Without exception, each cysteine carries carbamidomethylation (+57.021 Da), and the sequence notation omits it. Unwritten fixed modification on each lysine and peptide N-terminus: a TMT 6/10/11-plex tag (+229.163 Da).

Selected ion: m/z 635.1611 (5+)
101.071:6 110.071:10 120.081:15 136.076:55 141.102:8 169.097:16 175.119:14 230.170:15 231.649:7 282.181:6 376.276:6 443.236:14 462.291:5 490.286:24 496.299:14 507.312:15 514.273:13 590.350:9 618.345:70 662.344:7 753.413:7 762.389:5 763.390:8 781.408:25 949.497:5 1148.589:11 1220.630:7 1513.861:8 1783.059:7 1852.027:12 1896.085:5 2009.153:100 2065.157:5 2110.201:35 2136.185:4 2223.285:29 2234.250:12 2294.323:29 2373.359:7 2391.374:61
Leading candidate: PYQYPALTPEQKKELSDIAHR
Chance of being right: 99%
PTMs: only the fixed ones | Calculated mass: 3170.7697 Da | Explained intensity: 80% | Bonds covered: 10 of 20 | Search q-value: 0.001 | Species: Homo sapiens
Fragment matches:
  101.071 imm. Q
  110.071 imm. H
  136.076 imm. Y
  141.102 int. PA-CO
  169.097 int. PA
  175.119 y(1)
  230.170 whole tag
  282.181 int. PAL
  462.291 a(2)
  490.286 b(2)
  496.299 y(4)
  590.350 a(3)
  618.345 b(3)
  753.413 a(4)
  763.390 b(4)-H2O
  781.408 b(4)
  949.497 b(6)
  1783.059 y(11)
  2009.153 y(13)
  2110.201 y(14)
  2223.285 y(15)
  2294.323 y(16)
  2373.359 y(17)-H2O
  2391.374 y(17)

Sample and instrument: Sample source (organism): Homo sapiens. Experimental condition: material: esophageal biopsy; multiplexed: Barrett's esophagus, paired adjacent normal and non-Barrett's control biopsies. Peptides were produced with trypsin as the protease. Note that the instrument was Q Exactive HF-X. Processing: isotope clusters collapsed and converted to charge 1; other peaks left as measured.